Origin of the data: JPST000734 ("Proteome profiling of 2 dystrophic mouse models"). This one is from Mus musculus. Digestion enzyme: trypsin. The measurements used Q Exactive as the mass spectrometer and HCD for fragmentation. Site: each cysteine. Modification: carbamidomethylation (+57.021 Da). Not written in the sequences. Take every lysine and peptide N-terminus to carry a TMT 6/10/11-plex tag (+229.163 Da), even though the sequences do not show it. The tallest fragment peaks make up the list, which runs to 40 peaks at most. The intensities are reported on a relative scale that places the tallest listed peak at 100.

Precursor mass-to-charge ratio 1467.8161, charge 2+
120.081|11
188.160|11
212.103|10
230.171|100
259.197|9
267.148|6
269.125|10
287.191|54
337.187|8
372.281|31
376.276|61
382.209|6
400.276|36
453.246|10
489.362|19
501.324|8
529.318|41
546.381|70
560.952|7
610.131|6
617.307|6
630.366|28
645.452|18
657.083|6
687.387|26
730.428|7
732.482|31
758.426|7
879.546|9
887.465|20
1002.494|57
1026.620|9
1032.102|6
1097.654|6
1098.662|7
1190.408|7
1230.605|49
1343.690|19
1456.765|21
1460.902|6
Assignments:
m/z 376.276: y_1 +K
m/z 489.362: y_2 +L
m/z 546.381: y_3 +G
m/z 645.452: y_4 +V
m/z 732.482: y_5 +S
m/z 879.546: y_6 +F
m/z 1026.620: y_7 +F
m/z 1097.654: y_8 +A
m/z 287.191: b_1 +G
m/z 400.276: b_2 +I
m/z 529.318: b_3 +E
m/z 630.366: b_4 +T
m/z 687.387: b_5 +G
m/z 758.426: b_6 +A
m/z 887.465: b_7 +E
m/z 1002.494: b_8 +D
m/z 1230.605: b_10 +ID
m/z 1343.690: b_11 +I
m/z 1456.765: b_12 +L
m/z 259.197: a_1
m/z 372.281: a_2
m/z 501.324: a_3
m/z 730.428: a_6
m/z 212.103: int PN
m/z 269.125: int PNG
m/z 382.209: int LPNG
m/z 453.246: int PNGLA
m/z 120.081: imm. F
m/z 230.171: whole tag
m/z 1098.662: y_8 13C
Proposed sequence: GIETGAEDIDILPNGLAFFSVGLK
Conf.: firm, 99%
Mass error: +0.7 ppm; Protein's organism: Mus musculus; Precursor neutral mass: 2933.618 Da; Order taken from the database: I9-D10, P13-L16